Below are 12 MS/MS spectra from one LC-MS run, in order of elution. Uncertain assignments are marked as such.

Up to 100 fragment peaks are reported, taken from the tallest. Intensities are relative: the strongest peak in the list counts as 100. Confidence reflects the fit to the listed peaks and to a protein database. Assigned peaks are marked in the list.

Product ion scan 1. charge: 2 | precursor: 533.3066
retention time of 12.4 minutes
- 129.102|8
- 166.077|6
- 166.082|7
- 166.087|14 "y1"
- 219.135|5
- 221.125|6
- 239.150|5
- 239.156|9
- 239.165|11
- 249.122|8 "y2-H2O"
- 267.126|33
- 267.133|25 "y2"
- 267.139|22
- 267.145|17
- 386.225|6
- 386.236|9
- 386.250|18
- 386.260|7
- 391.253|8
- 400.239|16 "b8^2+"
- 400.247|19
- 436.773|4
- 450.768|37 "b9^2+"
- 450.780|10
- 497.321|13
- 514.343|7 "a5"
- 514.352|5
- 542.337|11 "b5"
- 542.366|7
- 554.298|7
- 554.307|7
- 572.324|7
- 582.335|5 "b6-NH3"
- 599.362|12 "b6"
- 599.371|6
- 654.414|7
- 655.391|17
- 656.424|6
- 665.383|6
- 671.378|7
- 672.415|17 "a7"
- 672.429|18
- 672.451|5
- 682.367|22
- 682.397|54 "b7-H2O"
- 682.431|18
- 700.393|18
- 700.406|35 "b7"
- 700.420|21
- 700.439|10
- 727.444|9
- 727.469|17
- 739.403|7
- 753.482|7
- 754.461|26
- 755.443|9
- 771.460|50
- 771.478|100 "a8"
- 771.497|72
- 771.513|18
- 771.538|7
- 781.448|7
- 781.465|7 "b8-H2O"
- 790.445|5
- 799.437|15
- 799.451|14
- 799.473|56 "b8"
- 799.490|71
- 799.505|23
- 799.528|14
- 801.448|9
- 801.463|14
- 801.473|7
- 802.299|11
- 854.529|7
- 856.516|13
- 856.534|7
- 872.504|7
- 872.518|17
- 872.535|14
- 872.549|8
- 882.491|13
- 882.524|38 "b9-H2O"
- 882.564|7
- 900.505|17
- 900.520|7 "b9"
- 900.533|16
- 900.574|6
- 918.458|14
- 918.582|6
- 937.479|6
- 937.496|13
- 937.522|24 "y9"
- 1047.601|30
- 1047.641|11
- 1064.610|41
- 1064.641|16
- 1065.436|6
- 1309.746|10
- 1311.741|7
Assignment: KSRGIGTVTF
How sure: 95%
Calculated mass: 1064.5978 Da; Taxon: Homo sapiens

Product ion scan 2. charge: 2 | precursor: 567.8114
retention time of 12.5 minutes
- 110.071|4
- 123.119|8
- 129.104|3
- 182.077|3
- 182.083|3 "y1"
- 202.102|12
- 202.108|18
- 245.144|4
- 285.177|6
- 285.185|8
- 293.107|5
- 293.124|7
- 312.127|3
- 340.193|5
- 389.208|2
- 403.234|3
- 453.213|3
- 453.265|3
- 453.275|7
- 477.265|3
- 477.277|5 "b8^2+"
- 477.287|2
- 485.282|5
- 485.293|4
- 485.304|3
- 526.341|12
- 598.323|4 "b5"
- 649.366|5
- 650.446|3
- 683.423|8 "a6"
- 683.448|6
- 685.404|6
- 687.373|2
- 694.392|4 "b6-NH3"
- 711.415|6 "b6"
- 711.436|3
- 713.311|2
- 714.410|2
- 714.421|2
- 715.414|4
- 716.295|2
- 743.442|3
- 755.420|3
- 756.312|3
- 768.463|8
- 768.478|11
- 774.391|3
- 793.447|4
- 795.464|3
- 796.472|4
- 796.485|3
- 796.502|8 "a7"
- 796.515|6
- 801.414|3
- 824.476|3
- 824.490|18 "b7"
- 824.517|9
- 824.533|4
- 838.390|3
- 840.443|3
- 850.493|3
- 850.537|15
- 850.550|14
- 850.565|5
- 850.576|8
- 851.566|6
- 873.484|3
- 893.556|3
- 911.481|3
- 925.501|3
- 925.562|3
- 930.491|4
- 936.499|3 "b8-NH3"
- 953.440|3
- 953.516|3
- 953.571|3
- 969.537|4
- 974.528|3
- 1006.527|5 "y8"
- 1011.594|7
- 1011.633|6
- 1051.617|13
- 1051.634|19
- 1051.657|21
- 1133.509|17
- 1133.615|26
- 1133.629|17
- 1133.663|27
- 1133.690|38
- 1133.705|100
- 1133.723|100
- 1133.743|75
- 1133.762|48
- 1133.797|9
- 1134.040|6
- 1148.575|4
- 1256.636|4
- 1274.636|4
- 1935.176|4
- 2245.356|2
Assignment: KSRPELLEY
How sure: 35%

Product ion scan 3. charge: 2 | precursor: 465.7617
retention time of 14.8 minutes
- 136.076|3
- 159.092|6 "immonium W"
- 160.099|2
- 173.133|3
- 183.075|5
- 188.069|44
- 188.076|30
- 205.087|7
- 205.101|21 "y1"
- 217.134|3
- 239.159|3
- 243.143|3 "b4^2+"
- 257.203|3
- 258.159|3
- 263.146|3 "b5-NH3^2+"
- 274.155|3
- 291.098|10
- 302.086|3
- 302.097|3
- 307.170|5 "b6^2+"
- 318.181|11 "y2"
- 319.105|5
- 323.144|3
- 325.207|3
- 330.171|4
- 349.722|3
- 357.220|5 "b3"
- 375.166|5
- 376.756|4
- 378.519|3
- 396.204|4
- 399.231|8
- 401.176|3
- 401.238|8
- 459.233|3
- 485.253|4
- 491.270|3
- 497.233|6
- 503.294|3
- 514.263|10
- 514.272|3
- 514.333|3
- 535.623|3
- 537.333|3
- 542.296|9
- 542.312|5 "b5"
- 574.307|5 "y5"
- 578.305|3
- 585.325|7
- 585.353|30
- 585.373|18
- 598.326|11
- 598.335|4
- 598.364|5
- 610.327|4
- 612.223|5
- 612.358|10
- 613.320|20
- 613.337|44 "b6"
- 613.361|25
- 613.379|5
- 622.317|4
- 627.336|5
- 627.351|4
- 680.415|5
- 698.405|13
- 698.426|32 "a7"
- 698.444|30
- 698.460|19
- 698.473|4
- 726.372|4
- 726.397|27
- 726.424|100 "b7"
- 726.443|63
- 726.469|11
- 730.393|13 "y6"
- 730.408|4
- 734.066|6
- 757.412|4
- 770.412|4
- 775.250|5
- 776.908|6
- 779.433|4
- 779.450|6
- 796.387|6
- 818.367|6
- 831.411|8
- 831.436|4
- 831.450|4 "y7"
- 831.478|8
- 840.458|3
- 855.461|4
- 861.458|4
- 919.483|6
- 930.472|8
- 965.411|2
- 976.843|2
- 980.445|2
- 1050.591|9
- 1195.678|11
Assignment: VTRQGALW
How sure: 98%
Calculated mass: 929.5083 Da

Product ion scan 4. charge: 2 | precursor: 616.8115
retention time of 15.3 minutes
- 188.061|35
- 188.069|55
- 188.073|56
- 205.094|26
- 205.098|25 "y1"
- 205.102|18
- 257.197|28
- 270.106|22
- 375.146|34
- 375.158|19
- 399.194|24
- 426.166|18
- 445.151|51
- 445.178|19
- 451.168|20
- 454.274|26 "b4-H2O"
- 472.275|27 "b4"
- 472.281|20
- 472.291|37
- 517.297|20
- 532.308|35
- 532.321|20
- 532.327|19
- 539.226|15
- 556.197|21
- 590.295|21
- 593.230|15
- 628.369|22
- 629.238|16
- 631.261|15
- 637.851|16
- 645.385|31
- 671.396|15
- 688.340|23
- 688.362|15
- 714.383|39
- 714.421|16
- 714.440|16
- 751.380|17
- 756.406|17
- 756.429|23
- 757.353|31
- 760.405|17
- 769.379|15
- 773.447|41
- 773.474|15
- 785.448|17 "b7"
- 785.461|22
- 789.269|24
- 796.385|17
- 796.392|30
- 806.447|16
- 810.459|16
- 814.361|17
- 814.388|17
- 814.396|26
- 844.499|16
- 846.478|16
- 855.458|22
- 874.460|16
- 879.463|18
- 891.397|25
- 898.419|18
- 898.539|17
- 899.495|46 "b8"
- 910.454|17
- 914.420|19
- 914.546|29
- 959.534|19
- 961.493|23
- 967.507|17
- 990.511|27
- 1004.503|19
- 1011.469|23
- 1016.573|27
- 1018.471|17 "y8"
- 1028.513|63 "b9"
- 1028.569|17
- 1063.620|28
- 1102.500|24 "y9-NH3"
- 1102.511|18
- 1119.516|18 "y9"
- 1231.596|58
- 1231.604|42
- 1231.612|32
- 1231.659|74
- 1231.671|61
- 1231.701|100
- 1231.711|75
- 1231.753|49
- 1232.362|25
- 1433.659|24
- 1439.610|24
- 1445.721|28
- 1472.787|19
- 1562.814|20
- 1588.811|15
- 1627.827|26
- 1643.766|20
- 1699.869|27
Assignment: ITKEIEANEW
How sure: 85%
Calculated mass: 1231.6085 Da; Taxon: Homo sapiens

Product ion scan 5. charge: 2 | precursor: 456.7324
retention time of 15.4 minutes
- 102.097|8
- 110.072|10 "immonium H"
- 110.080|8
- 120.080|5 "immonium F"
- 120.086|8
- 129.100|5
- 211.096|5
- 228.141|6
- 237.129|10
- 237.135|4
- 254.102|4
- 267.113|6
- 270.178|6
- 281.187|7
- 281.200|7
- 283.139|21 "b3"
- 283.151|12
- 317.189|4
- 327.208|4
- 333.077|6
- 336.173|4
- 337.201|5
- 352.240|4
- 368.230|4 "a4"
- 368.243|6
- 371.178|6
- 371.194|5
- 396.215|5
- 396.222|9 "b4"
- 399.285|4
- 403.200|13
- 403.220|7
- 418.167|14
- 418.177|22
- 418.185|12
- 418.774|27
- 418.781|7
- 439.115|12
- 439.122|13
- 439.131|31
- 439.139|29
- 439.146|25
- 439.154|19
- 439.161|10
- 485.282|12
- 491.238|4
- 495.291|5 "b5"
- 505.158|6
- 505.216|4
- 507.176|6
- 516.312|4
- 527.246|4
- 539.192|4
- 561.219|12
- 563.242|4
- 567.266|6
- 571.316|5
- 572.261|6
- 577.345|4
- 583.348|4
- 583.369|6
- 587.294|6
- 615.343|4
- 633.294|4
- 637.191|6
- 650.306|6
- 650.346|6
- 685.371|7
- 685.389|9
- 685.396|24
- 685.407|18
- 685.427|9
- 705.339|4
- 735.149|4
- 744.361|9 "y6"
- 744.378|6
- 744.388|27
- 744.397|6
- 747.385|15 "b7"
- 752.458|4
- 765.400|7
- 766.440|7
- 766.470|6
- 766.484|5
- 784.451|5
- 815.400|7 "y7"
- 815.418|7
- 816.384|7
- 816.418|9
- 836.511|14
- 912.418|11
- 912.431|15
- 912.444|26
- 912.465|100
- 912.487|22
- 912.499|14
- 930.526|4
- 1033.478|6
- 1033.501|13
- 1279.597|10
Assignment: PANIVHDF
How sure: 90%
Calculated mass: 911.4501 Da; Taxon: Homo sapiens

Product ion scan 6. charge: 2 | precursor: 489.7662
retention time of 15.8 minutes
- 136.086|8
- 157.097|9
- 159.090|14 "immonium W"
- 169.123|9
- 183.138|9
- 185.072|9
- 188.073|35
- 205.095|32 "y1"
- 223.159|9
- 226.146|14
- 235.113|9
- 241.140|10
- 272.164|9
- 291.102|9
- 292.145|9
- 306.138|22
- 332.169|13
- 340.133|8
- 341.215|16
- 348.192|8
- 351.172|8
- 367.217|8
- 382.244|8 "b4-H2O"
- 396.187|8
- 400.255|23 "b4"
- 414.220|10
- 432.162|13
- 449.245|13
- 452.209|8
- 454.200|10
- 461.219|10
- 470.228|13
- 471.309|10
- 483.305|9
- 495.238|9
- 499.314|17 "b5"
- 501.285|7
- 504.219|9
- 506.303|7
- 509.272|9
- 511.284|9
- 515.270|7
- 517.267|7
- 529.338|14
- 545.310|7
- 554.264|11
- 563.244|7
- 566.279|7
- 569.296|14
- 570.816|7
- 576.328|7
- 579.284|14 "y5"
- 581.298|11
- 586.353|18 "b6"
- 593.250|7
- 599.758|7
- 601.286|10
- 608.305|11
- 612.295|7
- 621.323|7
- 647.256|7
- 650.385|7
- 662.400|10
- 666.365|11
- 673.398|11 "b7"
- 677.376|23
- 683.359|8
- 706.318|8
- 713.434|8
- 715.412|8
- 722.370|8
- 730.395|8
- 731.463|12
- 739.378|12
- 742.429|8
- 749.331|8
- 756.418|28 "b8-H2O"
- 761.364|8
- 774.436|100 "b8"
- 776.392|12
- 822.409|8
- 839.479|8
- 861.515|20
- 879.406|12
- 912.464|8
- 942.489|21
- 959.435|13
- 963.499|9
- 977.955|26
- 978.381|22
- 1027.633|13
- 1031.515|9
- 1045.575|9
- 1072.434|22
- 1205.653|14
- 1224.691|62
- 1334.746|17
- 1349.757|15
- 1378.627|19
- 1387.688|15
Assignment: KTGLVSSTW
How sure: 80%

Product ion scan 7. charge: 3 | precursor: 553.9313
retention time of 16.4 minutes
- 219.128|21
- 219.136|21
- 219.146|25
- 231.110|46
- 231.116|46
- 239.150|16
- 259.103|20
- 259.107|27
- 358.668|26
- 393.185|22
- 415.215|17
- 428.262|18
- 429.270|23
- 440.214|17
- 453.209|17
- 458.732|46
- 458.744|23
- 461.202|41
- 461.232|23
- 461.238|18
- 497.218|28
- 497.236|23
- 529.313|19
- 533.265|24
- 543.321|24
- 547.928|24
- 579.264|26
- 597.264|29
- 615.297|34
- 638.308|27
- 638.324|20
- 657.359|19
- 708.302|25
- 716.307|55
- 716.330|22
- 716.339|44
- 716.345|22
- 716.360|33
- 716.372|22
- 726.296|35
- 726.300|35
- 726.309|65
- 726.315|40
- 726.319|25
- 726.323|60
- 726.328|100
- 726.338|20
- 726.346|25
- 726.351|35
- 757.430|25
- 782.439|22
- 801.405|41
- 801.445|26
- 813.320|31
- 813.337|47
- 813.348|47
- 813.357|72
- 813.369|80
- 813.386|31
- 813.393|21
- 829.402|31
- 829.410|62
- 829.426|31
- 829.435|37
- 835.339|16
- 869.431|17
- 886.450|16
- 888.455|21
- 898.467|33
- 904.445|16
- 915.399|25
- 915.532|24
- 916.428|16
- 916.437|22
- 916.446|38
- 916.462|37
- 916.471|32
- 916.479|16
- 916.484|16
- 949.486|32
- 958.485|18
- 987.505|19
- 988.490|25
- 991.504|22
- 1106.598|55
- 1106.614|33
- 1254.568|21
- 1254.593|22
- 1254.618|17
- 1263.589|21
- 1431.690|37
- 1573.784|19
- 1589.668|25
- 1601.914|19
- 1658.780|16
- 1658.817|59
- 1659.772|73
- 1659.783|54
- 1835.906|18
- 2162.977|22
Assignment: unassigned

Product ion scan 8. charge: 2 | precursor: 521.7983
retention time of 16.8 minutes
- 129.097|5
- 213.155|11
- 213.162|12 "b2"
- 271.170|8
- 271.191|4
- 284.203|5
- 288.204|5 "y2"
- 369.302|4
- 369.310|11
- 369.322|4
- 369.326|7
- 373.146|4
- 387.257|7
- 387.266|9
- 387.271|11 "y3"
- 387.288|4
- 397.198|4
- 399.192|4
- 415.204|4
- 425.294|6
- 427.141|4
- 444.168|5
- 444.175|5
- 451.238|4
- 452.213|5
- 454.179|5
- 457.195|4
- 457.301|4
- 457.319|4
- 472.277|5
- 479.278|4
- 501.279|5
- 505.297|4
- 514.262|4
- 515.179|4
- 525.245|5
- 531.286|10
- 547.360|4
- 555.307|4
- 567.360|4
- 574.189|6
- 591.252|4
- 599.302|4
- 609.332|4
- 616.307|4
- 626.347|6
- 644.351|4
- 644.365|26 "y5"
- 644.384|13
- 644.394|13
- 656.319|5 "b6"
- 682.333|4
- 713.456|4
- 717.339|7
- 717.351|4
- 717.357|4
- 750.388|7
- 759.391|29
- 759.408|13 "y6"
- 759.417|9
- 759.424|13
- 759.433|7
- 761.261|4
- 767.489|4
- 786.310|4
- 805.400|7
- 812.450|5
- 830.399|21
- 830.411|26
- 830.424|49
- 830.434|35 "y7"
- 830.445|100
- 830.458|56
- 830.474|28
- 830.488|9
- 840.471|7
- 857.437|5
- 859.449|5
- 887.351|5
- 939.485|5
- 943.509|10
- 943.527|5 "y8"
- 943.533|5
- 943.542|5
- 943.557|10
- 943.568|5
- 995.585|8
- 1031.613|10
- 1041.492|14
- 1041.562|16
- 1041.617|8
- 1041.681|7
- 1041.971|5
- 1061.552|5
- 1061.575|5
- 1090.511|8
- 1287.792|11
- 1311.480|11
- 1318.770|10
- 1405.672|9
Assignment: VLADQEVRL
How sure: 90%
Calculated mass: 1041.5819 Da; Taxon: Homo sapiens

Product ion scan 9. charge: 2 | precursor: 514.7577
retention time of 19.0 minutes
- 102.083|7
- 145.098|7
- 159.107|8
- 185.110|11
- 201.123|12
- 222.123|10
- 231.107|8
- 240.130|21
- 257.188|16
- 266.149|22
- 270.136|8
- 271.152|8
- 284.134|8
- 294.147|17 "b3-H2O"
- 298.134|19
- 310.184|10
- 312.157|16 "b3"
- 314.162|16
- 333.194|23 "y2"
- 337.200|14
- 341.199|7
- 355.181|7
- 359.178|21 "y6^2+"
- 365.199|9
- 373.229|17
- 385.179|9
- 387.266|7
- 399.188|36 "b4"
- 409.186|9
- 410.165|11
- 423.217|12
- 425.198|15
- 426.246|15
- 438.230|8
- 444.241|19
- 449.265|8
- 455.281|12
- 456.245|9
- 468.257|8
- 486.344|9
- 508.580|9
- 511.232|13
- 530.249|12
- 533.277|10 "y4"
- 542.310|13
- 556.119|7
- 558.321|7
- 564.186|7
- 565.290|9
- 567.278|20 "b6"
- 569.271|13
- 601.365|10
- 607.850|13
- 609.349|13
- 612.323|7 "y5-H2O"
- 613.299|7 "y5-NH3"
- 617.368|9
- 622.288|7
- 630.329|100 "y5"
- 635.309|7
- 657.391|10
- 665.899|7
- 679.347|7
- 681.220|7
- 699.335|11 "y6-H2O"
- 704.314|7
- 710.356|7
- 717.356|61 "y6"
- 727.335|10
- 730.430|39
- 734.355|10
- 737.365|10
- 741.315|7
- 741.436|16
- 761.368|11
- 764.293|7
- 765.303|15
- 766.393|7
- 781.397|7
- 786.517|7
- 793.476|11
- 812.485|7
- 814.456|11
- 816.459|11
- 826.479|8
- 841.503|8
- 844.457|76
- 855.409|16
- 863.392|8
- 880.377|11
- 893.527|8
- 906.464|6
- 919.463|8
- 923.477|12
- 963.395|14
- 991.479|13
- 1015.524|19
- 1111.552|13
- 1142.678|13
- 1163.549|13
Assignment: (pyro)-QTVSPAEKW
How sure: 75%

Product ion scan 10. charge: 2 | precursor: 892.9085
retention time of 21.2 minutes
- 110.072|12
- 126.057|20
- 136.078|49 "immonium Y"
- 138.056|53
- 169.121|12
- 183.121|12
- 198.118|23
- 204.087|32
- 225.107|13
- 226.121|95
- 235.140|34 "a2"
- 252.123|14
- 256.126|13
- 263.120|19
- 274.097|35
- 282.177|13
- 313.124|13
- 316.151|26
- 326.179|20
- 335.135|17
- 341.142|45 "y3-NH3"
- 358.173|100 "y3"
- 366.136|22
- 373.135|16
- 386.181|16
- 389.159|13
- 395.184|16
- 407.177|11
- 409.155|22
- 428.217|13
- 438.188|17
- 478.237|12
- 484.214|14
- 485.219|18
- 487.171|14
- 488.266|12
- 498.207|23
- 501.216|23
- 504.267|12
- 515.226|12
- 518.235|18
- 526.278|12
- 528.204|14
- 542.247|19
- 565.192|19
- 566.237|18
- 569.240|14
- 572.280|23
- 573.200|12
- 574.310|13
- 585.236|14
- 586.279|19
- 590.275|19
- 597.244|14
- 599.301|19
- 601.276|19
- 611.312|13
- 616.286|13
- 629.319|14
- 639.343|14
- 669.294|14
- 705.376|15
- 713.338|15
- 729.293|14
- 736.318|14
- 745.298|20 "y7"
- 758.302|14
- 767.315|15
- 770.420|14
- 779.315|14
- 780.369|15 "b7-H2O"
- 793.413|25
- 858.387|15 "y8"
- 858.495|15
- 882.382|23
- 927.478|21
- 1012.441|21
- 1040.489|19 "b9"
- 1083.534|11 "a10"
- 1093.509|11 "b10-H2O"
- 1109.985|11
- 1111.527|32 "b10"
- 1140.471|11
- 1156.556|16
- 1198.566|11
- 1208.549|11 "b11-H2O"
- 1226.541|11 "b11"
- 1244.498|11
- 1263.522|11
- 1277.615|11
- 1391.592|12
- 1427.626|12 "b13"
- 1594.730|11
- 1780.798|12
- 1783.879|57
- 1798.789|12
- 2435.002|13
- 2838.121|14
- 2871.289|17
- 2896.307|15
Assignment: YVGYESVELADSNPQN
How sure: 85%
Calculated mass: 1783.7901 Da; Taxon: Homo sapiens

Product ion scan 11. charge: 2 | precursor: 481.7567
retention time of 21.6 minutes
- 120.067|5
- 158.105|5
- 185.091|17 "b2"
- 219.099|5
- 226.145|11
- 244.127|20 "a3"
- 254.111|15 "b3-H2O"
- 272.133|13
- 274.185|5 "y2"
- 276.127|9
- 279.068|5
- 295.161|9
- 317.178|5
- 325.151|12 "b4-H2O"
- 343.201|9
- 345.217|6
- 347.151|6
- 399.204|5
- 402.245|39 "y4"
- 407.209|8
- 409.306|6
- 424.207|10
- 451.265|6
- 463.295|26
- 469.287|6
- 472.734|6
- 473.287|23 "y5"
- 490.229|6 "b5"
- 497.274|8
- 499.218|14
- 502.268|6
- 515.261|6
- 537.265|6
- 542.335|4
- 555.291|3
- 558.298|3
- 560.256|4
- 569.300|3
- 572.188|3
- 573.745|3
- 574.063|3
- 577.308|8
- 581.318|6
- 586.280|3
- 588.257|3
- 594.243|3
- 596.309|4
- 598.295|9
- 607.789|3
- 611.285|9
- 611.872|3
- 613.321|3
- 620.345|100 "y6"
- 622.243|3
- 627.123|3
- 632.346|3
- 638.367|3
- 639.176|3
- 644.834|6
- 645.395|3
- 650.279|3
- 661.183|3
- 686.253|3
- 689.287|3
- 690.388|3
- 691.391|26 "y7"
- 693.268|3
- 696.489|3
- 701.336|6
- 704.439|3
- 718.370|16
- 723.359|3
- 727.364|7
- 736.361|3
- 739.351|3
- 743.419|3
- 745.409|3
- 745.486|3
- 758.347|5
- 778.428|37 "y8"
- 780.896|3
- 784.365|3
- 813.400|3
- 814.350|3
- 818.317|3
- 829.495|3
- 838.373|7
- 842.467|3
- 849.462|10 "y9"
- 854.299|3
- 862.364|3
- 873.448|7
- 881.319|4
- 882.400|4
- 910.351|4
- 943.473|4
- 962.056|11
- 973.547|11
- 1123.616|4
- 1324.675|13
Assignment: (ac)-AASAFAGAVR
How sure: 99%
Calculated mass: 961.4981 Da; Taxon: Homo sapiens

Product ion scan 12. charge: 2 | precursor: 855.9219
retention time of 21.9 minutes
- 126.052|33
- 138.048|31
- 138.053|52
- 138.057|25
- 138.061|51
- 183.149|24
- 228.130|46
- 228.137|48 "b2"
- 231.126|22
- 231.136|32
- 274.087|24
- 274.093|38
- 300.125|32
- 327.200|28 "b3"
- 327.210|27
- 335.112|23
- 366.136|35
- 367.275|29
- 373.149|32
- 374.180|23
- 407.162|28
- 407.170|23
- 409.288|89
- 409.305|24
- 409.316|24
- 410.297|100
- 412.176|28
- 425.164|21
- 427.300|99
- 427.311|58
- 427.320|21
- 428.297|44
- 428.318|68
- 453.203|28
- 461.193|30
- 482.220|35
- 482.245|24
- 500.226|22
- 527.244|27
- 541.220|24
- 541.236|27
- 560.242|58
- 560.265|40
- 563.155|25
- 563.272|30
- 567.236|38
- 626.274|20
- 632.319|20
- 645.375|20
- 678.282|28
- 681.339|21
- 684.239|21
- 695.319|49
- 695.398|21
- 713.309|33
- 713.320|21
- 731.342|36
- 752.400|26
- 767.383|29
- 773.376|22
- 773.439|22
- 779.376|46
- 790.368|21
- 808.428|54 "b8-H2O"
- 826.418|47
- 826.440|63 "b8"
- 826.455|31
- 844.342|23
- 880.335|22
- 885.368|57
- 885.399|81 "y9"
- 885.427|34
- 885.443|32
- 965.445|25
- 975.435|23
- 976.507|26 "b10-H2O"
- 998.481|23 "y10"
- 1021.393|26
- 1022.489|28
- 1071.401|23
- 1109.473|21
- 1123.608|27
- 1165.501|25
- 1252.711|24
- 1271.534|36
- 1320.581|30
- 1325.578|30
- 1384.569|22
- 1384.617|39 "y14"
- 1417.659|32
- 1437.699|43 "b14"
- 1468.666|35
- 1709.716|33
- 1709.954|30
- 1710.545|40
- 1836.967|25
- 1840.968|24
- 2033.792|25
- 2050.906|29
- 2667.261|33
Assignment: LNVPDSSLPAENEATGP
How sure: 65%

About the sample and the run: Species sampled: Homo sapiens. Sample preparation did not include digestion with a protease. Instrument | TripleTOF 5600.